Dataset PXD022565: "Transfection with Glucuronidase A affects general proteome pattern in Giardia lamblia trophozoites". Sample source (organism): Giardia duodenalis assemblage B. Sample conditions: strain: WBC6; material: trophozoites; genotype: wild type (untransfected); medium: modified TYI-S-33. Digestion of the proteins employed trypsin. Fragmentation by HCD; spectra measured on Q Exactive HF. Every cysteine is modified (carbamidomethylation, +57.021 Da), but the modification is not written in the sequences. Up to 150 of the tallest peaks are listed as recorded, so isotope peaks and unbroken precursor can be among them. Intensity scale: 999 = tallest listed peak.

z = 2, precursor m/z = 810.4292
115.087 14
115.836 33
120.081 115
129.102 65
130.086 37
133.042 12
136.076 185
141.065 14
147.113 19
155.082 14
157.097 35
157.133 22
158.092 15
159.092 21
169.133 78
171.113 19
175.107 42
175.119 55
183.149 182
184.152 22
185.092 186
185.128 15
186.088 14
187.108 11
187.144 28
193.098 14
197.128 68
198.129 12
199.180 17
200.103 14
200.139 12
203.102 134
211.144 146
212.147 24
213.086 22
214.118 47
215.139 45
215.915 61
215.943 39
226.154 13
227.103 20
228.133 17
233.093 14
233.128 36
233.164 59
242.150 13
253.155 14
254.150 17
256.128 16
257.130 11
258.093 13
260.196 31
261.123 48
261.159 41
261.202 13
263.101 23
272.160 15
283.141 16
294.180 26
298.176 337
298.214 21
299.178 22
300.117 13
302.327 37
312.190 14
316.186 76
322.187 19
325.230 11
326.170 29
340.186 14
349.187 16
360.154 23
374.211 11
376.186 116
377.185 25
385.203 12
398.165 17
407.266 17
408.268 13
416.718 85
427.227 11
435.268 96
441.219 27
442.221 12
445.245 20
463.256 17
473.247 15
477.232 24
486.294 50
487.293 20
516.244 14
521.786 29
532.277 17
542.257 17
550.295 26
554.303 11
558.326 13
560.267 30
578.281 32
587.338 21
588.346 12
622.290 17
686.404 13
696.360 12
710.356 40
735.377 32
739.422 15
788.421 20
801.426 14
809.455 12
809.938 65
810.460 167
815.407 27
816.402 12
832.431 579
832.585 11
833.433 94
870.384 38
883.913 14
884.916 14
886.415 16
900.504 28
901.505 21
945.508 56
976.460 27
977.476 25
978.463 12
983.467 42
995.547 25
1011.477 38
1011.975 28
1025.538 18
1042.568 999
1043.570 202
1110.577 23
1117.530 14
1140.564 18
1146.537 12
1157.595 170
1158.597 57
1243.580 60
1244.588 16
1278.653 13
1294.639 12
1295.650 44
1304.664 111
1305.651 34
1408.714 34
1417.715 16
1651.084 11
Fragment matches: F immonium 120.081, int. PG 155.082, y1-NH3 158.092, a2 175.107, y1 175.119, int. PL-CO 183.149, int. PL-CO 13C 184.152, b2-H2O 185.092, int. GQ 186.088, int. TL-CO 187.144, int. TL-H2O 197.128, int. TL-H2O 13C 198.129, b2 203.102, int. PL 211.144, int. PL 13C 212.147, int. DP 213.086, int. TL 215.139, int. LF-CO 233.164, int. LF 261.159, int. FD 263.101, int. PGQ 283.141, b3-H2O 298.176, b3-H2O 13C 299.178, b3 316.186, y2 322.187, int. DPL 326.170, int. FDP 360.154, int. LFD 376.186, int. PGQD 398.165, y7++ 416.718, y3 435.268, b4-H2O 445.245, b4 463.256, int. TLFD 477.232, y9++ 521.786, y4 550.295, b5-H2O 560.267, b5 578.281, y6 735.377, b7 788.421, precursor-H2O++ 801.426, y7-NH3 815.407, y7 832.431, y7 13C 833.433, y8 945.508, y9-NH3 1025.538, y9 1042.568, y9 13C 1043.570, y10-NH3 1140.564, y10 1157.595, y10 13C 1158.597, y11 1304.664
Candidate: TTLFDPLPGQDLFR
Est. probability: 0.90
Alternatives: n/a
Elemental formula: C75H114N18O22 | Calculated monoisotopic mass: 1618.8355 Da | Precursor error: +5.1 ppm | Share of listed intensity explained: 65% | Cleavages seen: 11 of 13 | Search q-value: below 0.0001 | Neutral mass: 1618.844 Da | Order taken from the database: G9-Q10